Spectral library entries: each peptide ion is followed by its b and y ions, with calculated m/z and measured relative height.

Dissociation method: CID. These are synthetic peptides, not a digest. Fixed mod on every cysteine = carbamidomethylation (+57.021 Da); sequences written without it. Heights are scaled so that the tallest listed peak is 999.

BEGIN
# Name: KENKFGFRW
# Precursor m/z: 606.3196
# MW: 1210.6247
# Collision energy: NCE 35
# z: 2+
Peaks
mz=205.097 int=40 [y(1)]
mz=258.145 int=80 [b(2)]
mz=324.179 int=20 [b(5)^2]
mz=352.690 int=10 [b(6)^2]
mz=361.198 int=80 [y(2)]
mz=372.188 int=90 [b(3)]
mz=420.729 int=50 [y(6)^2]
mz=426.224 int=80 [b(7)^2]
mz=477.751 int=240 [y(7)^2]
mz=500.283 int=260 [b(4)]
mz=504.275 int=559 [b(8)^2]
mz=508.267 int=90 [y(3)]
mz=542.272 int=240 [y(8)^2]
mz=565.288 int=629 [y(4)]
mz=647.351 int=80 [b(5)]
mz=704.373 int=50 [b(6)]
mz=712.357 int=999 [y(5)]
mz=840.452 int=240 [y(6)]
mz=851.441 int=40 [b(7)]
mz=954.494 int=569 [y(7)]
mz=1007.542 int=40 [b(8)]
mz=1083.537 int=360 [y(8)]
END

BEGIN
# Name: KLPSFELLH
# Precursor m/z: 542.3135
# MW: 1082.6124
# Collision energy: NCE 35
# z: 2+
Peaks
mz=156.077 int=30 [y(1)]
mz=242.186 int=130 [b(2)]
mz=269.161 int=20 [y(2)]
mz=382.245 int=20 [y(3)]
mz=421.724 int=270 [y(7)^2]
mz=478.266 int=180 [y(8)^2]
mz=511.287 int=30 [y(4)]
mz=658.356 int=20 [y(5)]
mz=702.382 int=10 [b(6)]
mz=745.388 int=30 [y(6)]
mz=815.466 int=20 [b(7)]
mz=842.441 int=999 [y(7)]
mz=928.550 int=160 [b(8)]
mz=955.525 int=130 [y(8)]
END

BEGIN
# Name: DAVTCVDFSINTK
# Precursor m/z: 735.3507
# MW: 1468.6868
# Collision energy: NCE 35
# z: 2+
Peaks
mz=248.160 int=30 [y(2)]
mz=286.140 int=90 [b(3)]
mz=362.203 int=160 [y(3)]
mz=387.187 int=140 [b(4)]
mz=475.287 int=90 [y(4)]
mz=542.261 int=20 [y(9)^2]
mz=547.218 int=100 [b(5)]
mz=562.320 int=300 [y(5)]
mz=592.784 int=599 [y(10)^2]
mz=642.319 int=330 [y(11)^2]
mz=646.286 int=410 [b(6)]
mz=677.837 int=20 [y(12)^2]
mz=709.388 int=200 [y(6)]
mz=761.313 int=110 [b(7)]
mz=824.415 int=999 [y(7)]
mz=908.382 int=190 [b(8)]
mz=923.483 int=500 [y(8)]
mz=995.414 int=60 [b(9)]
mz=1083.514 int=470 [y(9)]
mz=1108.498 int=90 [b(10)]
mz=1184.562 int=639 [y(10)]
mz=1222.541 int=70 [b(11)]
mz=1283.630 int=20 [y(11)]
mz=1323.589 int=40 [b(12)]
END

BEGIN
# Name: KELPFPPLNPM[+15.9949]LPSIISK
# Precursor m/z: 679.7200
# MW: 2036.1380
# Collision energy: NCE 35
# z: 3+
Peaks
mz=234.145 int=10 [y(2)]
mz=322.703 int=10 [y(6)^2]
mz=347.229 int=10 [y(3)]
mz=356.705 int=20 [b(6)^2]
mz=371.229 int=40 [b(3)]
mz=405.231 int=20 [b(7)^2]
mz=461.773 int=20 [b(8)^2]
mz=501.289 int=999 [y(9)^2]
mz=518.795 int=50 [b(9)^2]
mz=558.310 int=130 [y(10)^2]
mz=567.321 int=20 [b(10)^2]
mz=614.852 int=10 [y(11)^2]
mz=615.350 int=180 [b(5)]
mz=640.839 int=50 [b(11)^2]
mz=644.398 int=180 [y(6)]
mz=663.378 int=60 [y(12)^2]
mz=697.381 int=110 [b(12)^2]
mz=711.905 int=170 [y(13)^2]
mz=712.403 int=220 [b(6)]
mz=757.482 int=60 [y(7)]
mz=785.439 int=10 [y(14)^2]
mz=833.965 int=130 [y(15)^2]
mz=890.508 int=20 [y(16)^2]
mz=902.508 int=50 [b(16)^2]
mz=904.517 int=30 [y(8)]
mz=922.540 int=70 [b(8)]
mz=955.029 int=10 [y(17)^2]
mz=1001.570 int=140 [y(9)]
mz=1036.583 int=280 [b(9)]
mz=1115.613 int=20 [y(10)]
END

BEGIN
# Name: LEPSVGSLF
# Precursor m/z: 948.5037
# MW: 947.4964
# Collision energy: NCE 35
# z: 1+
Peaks
mz=340.187 int=10 [b(3)]
mz=522.292 int=60 [y(5)]
mz=526.287 int=40 [b(5)]
mz=583.309 int=20 [b(6)]
mz=670.341 int=80 [b(7)]
mz=706.377 int=999 [y(7)]
mz=783.425 int=519 [b(8)]
END

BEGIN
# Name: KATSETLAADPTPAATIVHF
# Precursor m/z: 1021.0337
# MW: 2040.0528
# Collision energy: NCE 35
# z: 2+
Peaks
mz=303.145 int=40 [y(2)]
mz=402.214 int=40 [y(3)]
mz=515.298 int=20 [y(4)]
mz=517.262 int=30 [b(5)]
mz=584.803 int=30 [y(11)^2]
mz=616.345 int=40 [y(5)]
mz=618.309 int=30 [b(6)]
mz=687.382 int=40 [y(6)]
mz=713.365 int=50 [b(15)^2]
mz=731.393 int=130 [b(7)]
mz=763.888 int=20 [b(16)^2]
mz=802.430 int=210 [b(8)]
mz=820.430 int=20 [b(17)^2]
mz=855.472 int=220 [y(8)]
mz=869.965 int=40 [b(18)^2]
mz=873.468 int=260 [b(9)]
mz=938.494 int=260 [b(19)^2]
mz=956.520 int=30 [y(9)]
mz=988.495 int=999 [b(10)]
mz=1053.573 int=919 [y(10)]
mz=1168.600 int=300 [y(11)]
mz=1186.595 int=110 [b(12)]
mz=1239.637 int=220 [y(12)]
mz=1310.674 int=200 [y(13)]
mz=1354.685 int=20 [b(14)]
mz=1423.758 int=50 [y(14)]
mz=1425.722 int=40 [b(15)]
mz=1524.806 int=50 [y(15)]
mz=1526.770 int=40 [b(16)]
mz=1639.854 int=60 [b(17)]
mz=1738.922 int=150 [b(18)]
mz=1740.880 int=60 [y(17)]
END

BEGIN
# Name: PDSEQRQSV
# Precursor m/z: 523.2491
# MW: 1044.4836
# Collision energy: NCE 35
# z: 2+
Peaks
mz=205.118 int=140 [y(2)]
mz=213.087 int=340 [b(2)]
mz=300.119 int=260 [b(3)]
mz=333.177 int=100 [y(3)]
mz=357.164 int=40 [b(6)^2]
mz=417.209 int=20 [y(7)^2]
mz=421.194 int=460 [b(7)^2]
mz=429.162 int=420 [b(4)]
mz=464.710 int=999 [b(8)^2]
mz=489.278 int=539 [y(4)]
mz=557.220 int=140 [b(5)]
mz=617.337 int=699 [y(5)]
mz=713.321 int=220 [b(6)]
mz=746.379 int=320 [y(6)]
mz=833.411 int=579 [y(7)]
mz=841.380 int=260 [b(7)]
mz=948.438 int=180 [y(8)]
END

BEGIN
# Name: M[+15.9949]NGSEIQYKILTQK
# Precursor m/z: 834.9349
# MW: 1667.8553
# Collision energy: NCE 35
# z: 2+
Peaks
mz=275.171 int=166 [y(2)]
mz=319.107 int=83 [b(3)]
mz=376.219 int=416 [y(3)]
mz=489.303 int=500 [y(4)]
mz=535.182 int=83 [b(5)]
mz=590.787 int=166 [b(10)^2]
mz=602.387 int=583 [y(5)]
mz=648.266 int=333 [b(6)]
mz=675.885 int=166 [y(11)^2]
mz=697.853 int=166 [b(12)^2]
mz=704.396 int=416 [y(12)^2]
mz=730.482 int=583 [y(6)]
mz=761.417 int=416 [y(13)^2]
mz=776.324 int=416 [b(7)]
mz=893.545 int=916 [y(7)]
mz=939.388 int=166 [b(8)]
mz=1021.604 int=999 [y(8)]
mz=1067.483 int=250 [b(9)]
mz=1134.688 int=666 [y(9)]
mz=1180.567 int=500 [b(10)]
mz=1263.731 int=333 [y(10)]
mz=1293.651 int=583 [b(11)]
mz=1350.763 int=250 [y(11)]
mz=1394.698 int=250 [b(12)]
mz=1407.784 int=166 [y(12)]
mz=1521.827 int=83 [y(13)]
mz=1522.757 int=166 [b(13)]
END

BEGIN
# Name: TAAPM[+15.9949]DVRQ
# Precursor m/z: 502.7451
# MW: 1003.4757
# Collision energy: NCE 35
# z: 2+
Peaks
mz=173.092 int=70 [b(2)]
mz=244.129 int=110 [b(3)]
mz=303.178 int=60 [y(2)]
mz=381.184 int=999 [y(6)^2]
mz=402.246 int=70 [y(3)]
mz=416.703 int=709 [y(7)^2]
mz=452.221 int=20 [y(8)^2]
mz=488.217 int=10 [b(5)]
mz=517.273 int=20 [y(4)]
mz=603.244 int=40 [b(6)]
mz=664.308 int=10 [y(5)]
mz=702.313 int=30 [b(7)]
mz=761.361 int=310 [y(6)]
mz=832.398 int=80 [y(7)]
mz=858.414 int=50 [b(8)]
END

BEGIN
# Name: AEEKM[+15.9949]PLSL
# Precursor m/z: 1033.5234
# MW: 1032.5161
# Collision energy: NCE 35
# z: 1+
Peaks
mz=330.130 int=50 [b(3)]
mz=429.271 int=30 [y(4)]
mz=458.225 int=270 [b(4)]
mz=576.306 int=240 [y(5)]
mz=605.260 int=999 [b(5)]
mz=702.313 int=80 [b(6)]
mz=704.401 int=110 [y(6)]
mz=815.397 int=460 [b(7)]
mz=833.444 int=340 [y(7)]
mz=902.429 int=739 [b(8)]
END

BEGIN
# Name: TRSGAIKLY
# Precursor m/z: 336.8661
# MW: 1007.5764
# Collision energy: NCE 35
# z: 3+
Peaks
mz=129.582 int=70 [b(2)^2]
mz=182.081 int=200 [y(1)]
mz=201.608 int=100 [b(4)^2]
mz=237.127 int=659 [b(5)^2]
mz=258.156 int=100 [b(2)]
mz=268.676 int=789 [y(4)^2]
mz=293.669 int=220 [b(6)^2]
mz=295.165 int=70 [y(2)]
mz=304.194 int=240 [y(5)^2]
mz=345.188 int=30 [b(3)]
mz=357.716 int=20 [b(7)^2]
mz=376.221 int=190 [y(7)^2]
mz=402.210 int=250 [b(4)]
mz=414.259 int=569 [b(8)^2]
mz=423.260 int=889 [y(3)]
mz=454.272 int=90 [y(8)^2]
mz=473.247 int=729 [b(5)]
mz=536.344 int=999 [y(4)]
mz=586.331 int=40 [b(6)]
mz=607.381 int=80 [y(5)]
END

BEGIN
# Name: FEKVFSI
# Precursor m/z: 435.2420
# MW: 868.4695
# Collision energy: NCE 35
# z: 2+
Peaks
mz=132.102 int=78 [y(1)]
mz=219.134 int=260 [y(2)]
mz=277.118 int=402 [b(2)]
mz=297.186 int=39 [y(5)^2]
mz=326.179 int=26 [b(5)^2]
mz=366.202 int=104 [y(3)]
mz=369.695 int=65 [b(6)^2]
mz=405.213 int=65 [b(3)]
mz=465.271 int=26 [y(4)]
mz=504.282 int=91 [b(4)]
mz=593.366 int=999 [y(5)]
mz=651.350 int=298 [b(5)]
mz=722.408 int=104 [y(6)]
mz=738.382 int=389 [b(6)]
END